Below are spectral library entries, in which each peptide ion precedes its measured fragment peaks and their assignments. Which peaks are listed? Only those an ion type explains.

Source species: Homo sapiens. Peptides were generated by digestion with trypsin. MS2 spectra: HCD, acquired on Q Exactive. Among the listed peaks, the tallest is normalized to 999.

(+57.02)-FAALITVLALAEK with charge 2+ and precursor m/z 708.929
120.081, 447 = F immonium
129.102, 279 = y1-H2O
147.113, 155 = y1
157.133, 50 = int(AL-CO)
173.128, 54 = int(TV-CO)
177.102, 999 = a1
185.128, 75 = int(AL)
185.164, 55 = int(VL-CO)
201.123, 68 = int(TV)
213.159, 43 = int(VL)
215.139, 54 = int(IT)
248.139, 781 = a2
256.165, 41 = int(AAL)
258.144, 166 = y2-H2O
276.133, 522 = b2
276.154, 36 = y2
284.197, 372 = int(VLA)
314.205, 47 = int(ITV)
347.167, 477 = b3
385.246, 58 = int(TVLA)
397.280, 181 = int(VLAL)
531.311, 61 = y5
644.398, 85 = y6
844.500, 149 = y8
957.592, 71 = b9
1070.675, 40 = b10
1141.711, 64 = b11
1212.741, 48 = y12
Confidence: 0.85